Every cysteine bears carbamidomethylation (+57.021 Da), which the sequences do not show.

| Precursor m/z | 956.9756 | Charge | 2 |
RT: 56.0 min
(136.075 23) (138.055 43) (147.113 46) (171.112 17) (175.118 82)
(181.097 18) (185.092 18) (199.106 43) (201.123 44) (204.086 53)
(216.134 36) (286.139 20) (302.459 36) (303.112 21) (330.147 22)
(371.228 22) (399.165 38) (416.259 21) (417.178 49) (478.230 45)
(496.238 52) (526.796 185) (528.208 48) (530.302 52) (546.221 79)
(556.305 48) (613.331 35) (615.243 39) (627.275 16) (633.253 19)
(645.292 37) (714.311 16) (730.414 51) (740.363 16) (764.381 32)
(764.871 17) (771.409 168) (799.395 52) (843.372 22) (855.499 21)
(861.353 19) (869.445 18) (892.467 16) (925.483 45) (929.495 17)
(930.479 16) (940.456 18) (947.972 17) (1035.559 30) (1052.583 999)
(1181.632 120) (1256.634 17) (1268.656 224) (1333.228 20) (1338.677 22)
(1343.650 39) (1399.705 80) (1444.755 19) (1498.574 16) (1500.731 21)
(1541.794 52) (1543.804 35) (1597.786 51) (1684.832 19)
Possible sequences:
- EVSPTMSEPPQSLNLQR (99%)
Modified residues: none | Intensity explained: 69% | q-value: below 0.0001 | From protein: LSM12 anticodon-binding domain-containing protein (100120272, A0A7M7G878) | Position in protein: 70-86 | Protein's organism: Nasonia vitripennis | Precursor neutral mass: 1911.937 Da | Order not fixed by the main ion series: P9-Q11, S12-L13, L15-Q16
Annotated peaks: [(175.118, "y1+"), (416.259, "y3+"), (530.302, "y4+"), (730.414, "y6+"), (1052.583, "y9+"), (526.796, "y9++"), (1181.632, "y10+"), (1268.656, "y11+"), (1399.705, "y12+"), (1500.731, "y13+"), (1597.786, "y14+"), (799.395, "y14++"), (1684.832, "y15+"), (892.467, "y16++"), (645.292, "b6+"), (861.353, "b8+"), (1035.559, "y9-NH3+"), (496.238, "b5-H2O+"), (627.275, "b6-H2O+"), (714.311, "b7-H2O+"), (843.372, "b8-H2O+"), (201.123, "a2+"), (947.972, "precursor-H2O++"), (171.112, "internal PT-CO"), (181.097, "internal PT-H2O"), (185.092, "internal SP"), (199.106, "internal PT"), (286.139, "internal SPT"), (330.147, "internal PTM"), (417.178, "internal SPTM"), (546.221, "internal PTMSE")]

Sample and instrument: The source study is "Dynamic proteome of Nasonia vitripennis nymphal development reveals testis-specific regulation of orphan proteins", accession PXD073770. Taxonomy: Nasonia vitripennis. The protease here was trypsin. What were the spectra measured on? Q Exactive HF.